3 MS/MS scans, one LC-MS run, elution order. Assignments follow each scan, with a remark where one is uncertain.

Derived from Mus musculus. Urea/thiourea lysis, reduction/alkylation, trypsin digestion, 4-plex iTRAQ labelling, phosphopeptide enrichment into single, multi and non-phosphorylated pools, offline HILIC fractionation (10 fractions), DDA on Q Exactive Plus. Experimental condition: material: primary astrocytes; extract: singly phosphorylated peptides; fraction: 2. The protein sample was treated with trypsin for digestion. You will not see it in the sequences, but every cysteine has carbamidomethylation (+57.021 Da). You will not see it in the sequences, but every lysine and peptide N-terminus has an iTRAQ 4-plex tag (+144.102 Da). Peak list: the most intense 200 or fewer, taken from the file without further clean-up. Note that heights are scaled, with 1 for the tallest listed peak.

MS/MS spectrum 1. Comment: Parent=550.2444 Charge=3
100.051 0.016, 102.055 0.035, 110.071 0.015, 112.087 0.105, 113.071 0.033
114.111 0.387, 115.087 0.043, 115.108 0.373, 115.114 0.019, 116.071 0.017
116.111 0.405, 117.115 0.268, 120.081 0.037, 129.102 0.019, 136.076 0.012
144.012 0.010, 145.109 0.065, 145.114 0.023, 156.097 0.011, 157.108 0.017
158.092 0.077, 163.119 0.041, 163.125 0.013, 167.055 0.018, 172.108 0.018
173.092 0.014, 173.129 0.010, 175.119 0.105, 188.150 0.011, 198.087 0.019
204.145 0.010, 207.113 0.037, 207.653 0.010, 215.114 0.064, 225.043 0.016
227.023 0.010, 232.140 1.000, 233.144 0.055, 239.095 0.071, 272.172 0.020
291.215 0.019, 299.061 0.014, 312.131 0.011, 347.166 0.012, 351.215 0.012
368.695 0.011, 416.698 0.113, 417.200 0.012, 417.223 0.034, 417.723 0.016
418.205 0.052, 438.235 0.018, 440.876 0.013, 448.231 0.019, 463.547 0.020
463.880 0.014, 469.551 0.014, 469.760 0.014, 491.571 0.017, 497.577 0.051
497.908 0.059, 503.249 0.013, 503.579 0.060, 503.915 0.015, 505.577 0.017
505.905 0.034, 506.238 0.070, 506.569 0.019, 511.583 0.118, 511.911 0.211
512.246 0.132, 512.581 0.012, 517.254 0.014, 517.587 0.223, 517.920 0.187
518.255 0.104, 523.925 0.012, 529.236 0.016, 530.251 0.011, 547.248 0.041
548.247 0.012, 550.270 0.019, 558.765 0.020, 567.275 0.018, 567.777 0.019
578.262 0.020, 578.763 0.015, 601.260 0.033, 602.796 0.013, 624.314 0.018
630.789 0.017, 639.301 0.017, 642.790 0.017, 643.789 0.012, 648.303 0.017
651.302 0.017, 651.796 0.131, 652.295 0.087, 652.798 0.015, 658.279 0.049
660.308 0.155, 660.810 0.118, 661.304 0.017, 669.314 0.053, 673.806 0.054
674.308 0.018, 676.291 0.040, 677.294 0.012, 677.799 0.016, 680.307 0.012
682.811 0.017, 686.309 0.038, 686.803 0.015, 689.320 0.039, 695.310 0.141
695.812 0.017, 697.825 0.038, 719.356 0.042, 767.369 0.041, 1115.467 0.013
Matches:
1. S(ph)FSRDREEADGR [0.95]
Formula: C60[13C]3H102N22[15N]O27P | Calculated monoisotopic mass: 1647.7124 Da | Source protein: Leiomodin-1 (Lmod1, Q8BVA4) | Measured neutral mass: 1647.711 Da
Ion assignments: 102.06 immonium E, 112.09 immonium R-NH3, 114.11 tag reporter, 115.11 tag reporter, 115.11 tag reporter, 116.11 tag reporter, 117.12 tag reporter, 120.08 immonium F, 145.11 tag ion, 157.11 y1-H2O, 158.09 y1-NH3, 175.12 y1, 215.11 y2-NH3, 232.14 y2, 233.14 y2 M+1, 347.17 y3, 416.70 y7++, 417.20 y7++ M+1, 418.21 y4, 438.24 b6-H3PO4++, 448.23 b3-H3PO4, 506.24 int(FSRD), 517.59 precursor-H3PO4+++, 517.92 precursor-H3PO4+++ M+1, 518.26 precursor-H3PO4+++ M+2, 529.24 y5-H2O, 547.25 y5, 548.25 y5 M+1, 567.28 b8-H3PO4++, 567.78 b8-H3PO4++ M+1, 602.80 b9-H3PO4++, 658.28 y6-H2O, 660.31 b10-H3PO4++, 660.81 b10-H3PO4++ M+1, 669.31 y11++, 676.29 y6, 677.29 y6 M+1, 719.36 b5-H3PO4

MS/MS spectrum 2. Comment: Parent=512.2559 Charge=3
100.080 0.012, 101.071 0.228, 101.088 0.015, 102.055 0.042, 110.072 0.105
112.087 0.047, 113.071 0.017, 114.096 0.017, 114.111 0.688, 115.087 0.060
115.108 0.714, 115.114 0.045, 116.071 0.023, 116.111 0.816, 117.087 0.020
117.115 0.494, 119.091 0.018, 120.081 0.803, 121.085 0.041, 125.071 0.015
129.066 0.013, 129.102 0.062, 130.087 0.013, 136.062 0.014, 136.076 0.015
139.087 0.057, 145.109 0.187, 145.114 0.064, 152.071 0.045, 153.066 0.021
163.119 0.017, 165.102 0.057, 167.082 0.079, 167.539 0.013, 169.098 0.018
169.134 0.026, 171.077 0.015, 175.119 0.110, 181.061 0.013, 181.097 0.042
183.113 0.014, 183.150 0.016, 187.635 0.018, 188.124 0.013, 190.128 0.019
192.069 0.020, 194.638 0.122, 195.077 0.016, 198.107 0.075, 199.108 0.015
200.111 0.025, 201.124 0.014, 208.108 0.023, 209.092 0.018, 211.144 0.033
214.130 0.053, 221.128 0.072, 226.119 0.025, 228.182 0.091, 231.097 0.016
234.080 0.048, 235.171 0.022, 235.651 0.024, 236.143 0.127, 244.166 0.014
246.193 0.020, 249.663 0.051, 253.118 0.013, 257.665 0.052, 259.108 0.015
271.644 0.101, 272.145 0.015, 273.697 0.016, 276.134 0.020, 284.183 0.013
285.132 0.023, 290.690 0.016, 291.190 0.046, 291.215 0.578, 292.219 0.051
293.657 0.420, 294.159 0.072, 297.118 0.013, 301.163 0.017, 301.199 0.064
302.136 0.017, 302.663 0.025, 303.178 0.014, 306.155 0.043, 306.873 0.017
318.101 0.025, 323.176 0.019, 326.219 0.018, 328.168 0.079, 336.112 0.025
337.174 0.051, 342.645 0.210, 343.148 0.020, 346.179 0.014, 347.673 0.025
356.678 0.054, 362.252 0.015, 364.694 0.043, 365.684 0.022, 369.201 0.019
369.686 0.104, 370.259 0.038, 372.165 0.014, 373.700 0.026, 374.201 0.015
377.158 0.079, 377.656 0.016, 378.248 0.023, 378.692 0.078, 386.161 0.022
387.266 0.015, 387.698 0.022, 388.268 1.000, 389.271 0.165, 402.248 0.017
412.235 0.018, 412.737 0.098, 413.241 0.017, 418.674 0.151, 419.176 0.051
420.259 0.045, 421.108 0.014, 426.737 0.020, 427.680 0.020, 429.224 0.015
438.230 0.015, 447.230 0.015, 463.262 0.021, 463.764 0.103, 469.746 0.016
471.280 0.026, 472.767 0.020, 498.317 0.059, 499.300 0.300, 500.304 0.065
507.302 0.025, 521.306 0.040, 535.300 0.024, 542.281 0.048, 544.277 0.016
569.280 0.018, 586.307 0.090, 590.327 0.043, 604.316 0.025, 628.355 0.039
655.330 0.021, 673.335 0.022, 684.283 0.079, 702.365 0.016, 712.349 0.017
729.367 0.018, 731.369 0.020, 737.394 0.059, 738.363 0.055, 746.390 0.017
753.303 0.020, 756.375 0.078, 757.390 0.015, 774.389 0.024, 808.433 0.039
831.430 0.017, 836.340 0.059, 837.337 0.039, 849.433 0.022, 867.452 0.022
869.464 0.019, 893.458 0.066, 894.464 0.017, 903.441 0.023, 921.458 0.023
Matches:
1. RTS(ph)DSTFQPK [0.70]
2. RT(ph)SDSTFQPK [0.30]
Localization is not certain.
Source protein: Protein prune homolog 2 (Prune2, Q52KR3) | Measured neutral mass: 1533.746 Da
Ion assignments for the leading candidate: 101.07 immonium Q, 112.09 immonium R-NH3, 114.11 tag reporter, 115.11 tag reporter, 115.11 tag reporter, 116.11 tag reporter, 117.12 tag reporter, 120.08 immonium F, 121.09 immonium F M+1, 145.11 tag ion, 194.64 y2++, 226.12 int(QP), 236.14 b3-H3PO4++, 276.13 int(FQ), 285.13 b3++, 291.22 y1, 292.22 y1 M+1, 293.66 b4-H3PO4++, 294.16 b4-H3PO4++ M+1, 337.17 b5-H3PO4++, 342.65 b4++, 343.15 b4++ M+1, 370.26 y2-H2O, 377.16 b5-H2O++, 377.66 b5-H2O++ M+1, 386.16 b5++, 387.70 b6-H3PO4++, 388.27 y2, 389.27 y2 M+1, 427.68 b6-H2O++, 471.28 b3-H3PO4, 498.32 y3-H2O, 499.30 y3-NH3, 500.30 y3-NH3 M+1, 586.31 b4-H3PO4, 673.34 b5-H3PO4, 684.28 b4, 753.30 b5-H2O, 774.39 b6-H3PO4, 921.46 b7-H3PO4

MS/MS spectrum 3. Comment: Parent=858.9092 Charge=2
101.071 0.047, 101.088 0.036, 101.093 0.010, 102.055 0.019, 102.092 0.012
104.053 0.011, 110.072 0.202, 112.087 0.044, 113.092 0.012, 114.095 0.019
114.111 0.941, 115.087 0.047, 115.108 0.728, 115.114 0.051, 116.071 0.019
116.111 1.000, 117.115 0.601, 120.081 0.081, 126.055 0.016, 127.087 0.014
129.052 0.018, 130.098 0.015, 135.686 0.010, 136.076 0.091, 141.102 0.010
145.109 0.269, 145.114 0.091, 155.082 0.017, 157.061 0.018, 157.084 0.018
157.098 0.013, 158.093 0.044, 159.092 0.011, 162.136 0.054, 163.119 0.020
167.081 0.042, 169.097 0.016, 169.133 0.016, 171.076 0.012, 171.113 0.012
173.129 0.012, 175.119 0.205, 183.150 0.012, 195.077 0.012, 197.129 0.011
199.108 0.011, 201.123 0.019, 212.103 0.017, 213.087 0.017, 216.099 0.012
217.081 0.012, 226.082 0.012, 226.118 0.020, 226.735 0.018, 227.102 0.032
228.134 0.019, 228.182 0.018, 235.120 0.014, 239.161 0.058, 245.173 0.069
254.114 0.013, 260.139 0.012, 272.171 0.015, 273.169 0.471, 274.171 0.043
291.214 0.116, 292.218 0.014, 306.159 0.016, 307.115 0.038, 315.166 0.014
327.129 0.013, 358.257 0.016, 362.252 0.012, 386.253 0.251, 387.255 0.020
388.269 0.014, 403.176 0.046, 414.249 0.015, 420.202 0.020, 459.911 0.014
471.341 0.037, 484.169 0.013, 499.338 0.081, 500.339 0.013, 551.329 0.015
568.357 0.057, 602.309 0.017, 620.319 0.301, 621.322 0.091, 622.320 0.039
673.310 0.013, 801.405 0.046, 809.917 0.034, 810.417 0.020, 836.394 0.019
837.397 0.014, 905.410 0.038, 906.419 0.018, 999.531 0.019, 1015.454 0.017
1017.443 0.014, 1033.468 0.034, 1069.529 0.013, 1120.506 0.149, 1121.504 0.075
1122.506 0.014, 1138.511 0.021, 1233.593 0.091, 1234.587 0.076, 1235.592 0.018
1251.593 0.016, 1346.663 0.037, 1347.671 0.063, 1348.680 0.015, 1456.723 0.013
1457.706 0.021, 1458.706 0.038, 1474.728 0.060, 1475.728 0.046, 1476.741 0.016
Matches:
1. QILSQS(ph)TDSLNMR [0.55]
2. QILS(ph)QSTDSLNMR [0.40]
Localization is not certain.
Source protein: Rho guanine nucleotide exchange factor 2 (Arhgef2, Q60875) | Measured neutral mass: 1715.804 Da
Ion assignments for the leading candidate: 101.07 immonium Q, 104.05 immonium M, 112.09 immonium R-NH3, 113.09 immonium R-NH3 M+1, 114.11 tag reporter, 115.11 tag reporter, 115.11 tag reporter, 116.11 tag reporter, 117.12 tag reporter, 145.11 tag ion, 158.09 y1-NH3, 173.13 int(LS-CO), 175.12 y1, 201.12 int(LS), 216.10 int(SQ), 217.08 int(TD), 228.13 int(LN), 245.17 a1, 273.17 b1, 274.17 b1 M+1, 306.16 y2, 315.17 int(SLN), 358.26 a2, 386.25 b2, 387.26 b2 M+1, 403.18 y3-NH3, 420.20 y3, 471.34 a3, 499.34 b3, 500.34 b3 M+1, 568.36 b4-H2O, 602.31 y5-H2O, 620.32 y5, 621.32 y5 M+1, 622.32 y5 M+2, 809.92 precursor-H3PO4++, 810.42 precursor-H3PO4++ M+1, 836.39 y7, 837.40 y7 M+1, 905.41 y8-H3PO4, 906.42 y8-H3PO4 M+1, 999.53 b8-H3PO4, 1033.47 y9-H3PO4, 1120.51 y10-H3PO4, 1121.50 y10-H3PO4 M+1, 1122.51 y10-H3PO4 M+2, 1233.59 y11-H3PO4, 1234.59 y11-H3PO4 M+1, 1235.59 y11-H3PO4 M+2, 1346.66 y12-H3PO4